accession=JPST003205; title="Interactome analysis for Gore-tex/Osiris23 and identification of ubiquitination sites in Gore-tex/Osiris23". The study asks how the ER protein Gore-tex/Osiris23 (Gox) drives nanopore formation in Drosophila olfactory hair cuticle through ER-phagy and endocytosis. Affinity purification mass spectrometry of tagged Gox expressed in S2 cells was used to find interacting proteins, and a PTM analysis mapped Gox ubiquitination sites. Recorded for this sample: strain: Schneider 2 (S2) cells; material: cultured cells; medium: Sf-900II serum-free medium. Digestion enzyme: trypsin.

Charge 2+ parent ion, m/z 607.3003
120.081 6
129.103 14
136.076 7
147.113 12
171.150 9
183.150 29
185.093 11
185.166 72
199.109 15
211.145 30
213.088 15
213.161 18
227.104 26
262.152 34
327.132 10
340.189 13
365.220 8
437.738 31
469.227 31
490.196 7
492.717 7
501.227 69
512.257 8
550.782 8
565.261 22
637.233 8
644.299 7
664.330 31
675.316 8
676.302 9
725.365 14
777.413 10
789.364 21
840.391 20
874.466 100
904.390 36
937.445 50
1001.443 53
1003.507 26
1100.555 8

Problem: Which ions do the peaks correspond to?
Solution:
147.11: y(1) +K
365.22: y(3) +FA
512.26: y(4) +M[Oxidation]
675.32: y(5) +Y
789.36: y(6) +N
904.39: y(7) +D
1001.44: y(8) +P
501.23: y(8)++
213.16: b(2) +IV
129.10: y(1)-H2O
725.37: y(6)-CH4SO
840.39: y(7)-CH4SO
937.45: y(8)-CH4SO
469.23: y(8)-CH4SO++
492.72: y(8)-NH3++
185.17: a(2)
327.13: int PDN
490.20: int PDNY
637.23: int PDNYM[Oxidation]
120.08: imm(F)
136.08: imm(Y)

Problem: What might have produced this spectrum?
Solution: IVPDNYM[Oxidation]FAK
Est. probability: 0.99

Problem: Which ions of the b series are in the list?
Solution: b2.

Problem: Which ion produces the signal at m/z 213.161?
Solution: m/z 213.161 is b(2): the first 2 residues (IV), charge 1+.

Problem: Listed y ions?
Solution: y1, y3, y4, y5, y6, y7 and y8.

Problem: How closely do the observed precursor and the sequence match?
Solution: The calculated value is m/z 607.2997, and the resulting error is +0.9 ppm.